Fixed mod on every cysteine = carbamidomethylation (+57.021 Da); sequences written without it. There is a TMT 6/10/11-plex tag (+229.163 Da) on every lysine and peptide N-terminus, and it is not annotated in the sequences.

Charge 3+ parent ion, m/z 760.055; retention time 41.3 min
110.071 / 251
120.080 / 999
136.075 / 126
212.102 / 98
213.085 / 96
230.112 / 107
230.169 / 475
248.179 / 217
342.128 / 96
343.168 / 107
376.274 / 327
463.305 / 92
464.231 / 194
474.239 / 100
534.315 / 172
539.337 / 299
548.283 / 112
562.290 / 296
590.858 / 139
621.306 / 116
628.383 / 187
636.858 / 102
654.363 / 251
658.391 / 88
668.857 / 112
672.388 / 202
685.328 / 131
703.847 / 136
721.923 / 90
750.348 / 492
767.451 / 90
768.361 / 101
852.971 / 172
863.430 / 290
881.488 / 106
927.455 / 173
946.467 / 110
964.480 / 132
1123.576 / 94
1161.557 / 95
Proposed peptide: DEFELTQSFANLDYK (99%)
PTMs: only the fixed ones | Formula: C98[13C]8H158N20[15N]2O33 | Intensity explained: 56% | Observed mass: 2277.143 Da | Order taken from the database: D1-E2, Q7-A10
Explained peaks:
110.071 / 251 = ?
120.080 / 999 = imm F
136.075 / 126 = imm Y
212.102 / 98 = int TQ-H2O
213.085 / 96 = ?
230.112 / 107 = int TQ
230.169 / 475 = whole tag
248.179 / 217 = ?
342.128 / 96 = ?
343.168 / 107 = ?
376.274 / 327 = y1
463.305 / 92 = ?
464.231 / 194 = ?
474.239 / 100 = b2
534.315 / 172 = ?
539.337 / 299 = y2
548.283 / 112 = ?
562.290 / 296 = ?
590.858 / 139 = ?
621.306 / 116 = b3
628.383 / 187 = ?
636.858 / 102 = ?
654.363 / 251 = y3
658.391 / 88 = ?
668.857 / 112 = ?
672.388 / 202 = ?
685.328 / 131 = ?
703.847 / 136 = ?
721.923 / 90 = ?
750.348 / 492 = b4
767.451 / 90 = y4
768.361 / 101 = ?
852.971 / 172 = ?
863.430 / 290 = b5
881.488 / 106 = y5
927.455 / 173 = ?
946.467 / 110 = b6-H2O
964.480 / 132 = b6
1123.576 / 94 = ?
1161.557 / 95 = b8-H2O

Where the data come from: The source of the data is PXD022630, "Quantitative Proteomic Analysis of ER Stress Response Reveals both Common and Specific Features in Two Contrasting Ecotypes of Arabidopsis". Origin (species): Arabidopsis thaliana. Whole 9-day-old seedlings treated 12 h with 5 µg/mL tunicamycin or untreated; urea lysis, TCA precipitation, trypsin digestion, TMT labelling, high-pH reverse-phase fractionation, nanoLC-MS/MS on Q Exactive Plus. Recorded for this sample: material: whole seedlings. Proteins were subjected to digestion with trypsin. The method of fragmentation was HCD.